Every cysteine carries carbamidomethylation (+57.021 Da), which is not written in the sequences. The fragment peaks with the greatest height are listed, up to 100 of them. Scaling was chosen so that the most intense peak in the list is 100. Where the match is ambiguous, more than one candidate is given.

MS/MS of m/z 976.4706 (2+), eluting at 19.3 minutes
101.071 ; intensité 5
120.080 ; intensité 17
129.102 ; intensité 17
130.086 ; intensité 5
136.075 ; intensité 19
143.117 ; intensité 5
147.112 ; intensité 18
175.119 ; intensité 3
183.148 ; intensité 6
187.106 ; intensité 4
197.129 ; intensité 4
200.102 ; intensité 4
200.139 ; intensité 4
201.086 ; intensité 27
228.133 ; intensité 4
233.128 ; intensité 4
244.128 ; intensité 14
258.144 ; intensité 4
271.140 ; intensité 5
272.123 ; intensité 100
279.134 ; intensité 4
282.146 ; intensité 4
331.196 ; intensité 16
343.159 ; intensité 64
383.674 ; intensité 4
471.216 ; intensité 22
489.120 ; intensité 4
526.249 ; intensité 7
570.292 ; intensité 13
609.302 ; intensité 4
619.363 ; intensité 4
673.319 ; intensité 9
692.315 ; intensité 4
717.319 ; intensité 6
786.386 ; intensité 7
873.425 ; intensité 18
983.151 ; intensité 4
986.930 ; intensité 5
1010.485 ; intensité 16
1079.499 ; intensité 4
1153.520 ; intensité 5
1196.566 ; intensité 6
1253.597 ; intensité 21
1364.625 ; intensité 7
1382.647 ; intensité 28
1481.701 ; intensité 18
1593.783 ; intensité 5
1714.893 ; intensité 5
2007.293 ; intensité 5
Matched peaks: 147.11 = y1, 526.25 = y4, 673.32 = y5, 786.39 = y6, 873.43 = y7, 1010.49 = y8, 1196.57 = y10, 1253.60 = y11, 1382.65 = y12, 1481.70 = y13, 201.09 = b2, 272.12 = b3, 343.16 = b4, 471.22 = b5, 570.29 = b6, 1079.50 = b11, 129.10 = y1-H2O, 130.09 = y1-NH3, 258.14 = y2-H2O, 1364.63 = y12-H2O, 244.13 = a3, 187.11 = internal SV, 200.10 = internal AQ, 200.14 = internal QV-CO, 228.13 = internal QV, 271.14 = internal AAQ, 101.07 = imm(Q), 120.08 = imm(F), 136.08 = imm(Y)
Putative IDs:
1. [+27.9949]-TAAAQVEGSVHSLFSYEK [good, 90%]
Elemental formula: C86H130N22O30
Calculated mass: 1950.9323 Da
Explained intensity: 83%
Bonds covered: 13 of 17
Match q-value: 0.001
Source protein: Inosine-5'-monophosphate dehydrogenase (impdh, Q54QQ0)
Residues: 495-512

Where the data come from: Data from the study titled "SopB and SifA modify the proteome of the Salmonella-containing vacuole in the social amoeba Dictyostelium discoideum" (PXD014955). Species listed for the study: Dictyostelium discoideum and Salmonella enterica subsp. enterica serovar Typhimurium str. 14028S. The sample: fraction: gel slice 5. Proteolysis was carried out with trypsin. The peptide ions were fragmented by HCD; the mass spectrometer was Q Exactive.